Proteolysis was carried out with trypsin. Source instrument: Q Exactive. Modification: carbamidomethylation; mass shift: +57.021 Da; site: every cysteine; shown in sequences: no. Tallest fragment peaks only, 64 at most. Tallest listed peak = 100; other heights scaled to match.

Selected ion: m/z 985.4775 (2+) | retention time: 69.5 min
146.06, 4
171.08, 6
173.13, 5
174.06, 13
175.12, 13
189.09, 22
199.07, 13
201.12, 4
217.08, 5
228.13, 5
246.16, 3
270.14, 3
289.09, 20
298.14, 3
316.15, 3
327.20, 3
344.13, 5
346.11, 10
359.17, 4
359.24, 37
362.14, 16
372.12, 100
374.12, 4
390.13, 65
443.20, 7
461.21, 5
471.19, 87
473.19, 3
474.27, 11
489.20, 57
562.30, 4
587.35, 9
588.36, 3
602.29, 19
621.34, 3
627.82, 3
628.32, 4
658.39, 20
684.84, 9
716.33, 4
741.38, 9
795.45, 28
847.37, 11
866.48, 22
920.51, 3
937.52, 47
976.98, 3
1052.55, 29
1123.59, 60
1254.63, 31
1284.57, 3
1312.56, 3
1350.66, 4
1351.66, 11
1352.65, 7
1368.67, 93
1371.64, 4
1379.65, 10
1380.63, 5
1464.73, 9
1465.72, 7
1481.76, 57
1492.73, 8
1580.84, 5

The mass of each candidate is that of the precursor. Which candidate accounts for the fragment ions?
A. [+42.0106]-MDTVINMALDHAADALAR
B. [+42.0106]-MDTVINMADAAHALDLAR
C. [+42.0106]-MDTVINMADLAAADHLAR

B - [+42.0106]-MDTVINMADAAHALDLAR.

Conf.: confident
Labelled peaks:
b3-H2O: 372.12
y13: 1368.67
b4-H2O: 471.19
b3: 390.13
y11: 1123.59
b4: 489.20
y14: 1481.76
y9: 937.52
y3: 359.24
y12: 1254.63
y10: 1052.55
y7: 795.45
y8: 866.48
DT-CO internal: 189.09
y6: 658.39
b2: 289.09
b5: 602.29
a3: 362.14
DT-H2O internal: 199.07
b1: 174.06
y1: 175.12
y13-NH3: 1351.66
y4: 474.27
b7: 847.37
y14++: 741.38
y14-NH3: 1464.73
y5: 587.35
y13++: 684.84
a4: 461.21
IN internal: 228.13
DT internal: 217.08
y15: 1580.84
TV-CO internal: 173.13
y11++: 562.30
b6: 716.33
INM internal: 359.17
y12++ iso1: 628.32
a1: 146.06
TV internal: 201.12
y13-H2O: 1350.66
y12++: 627.82
DTV internal: 316.15
a12: 1284.57
DTV-H2O internal: 298.14
VIN internal: 327.20
precursor-NH3++: 976.98
y2: 246.16
b12: 1312.56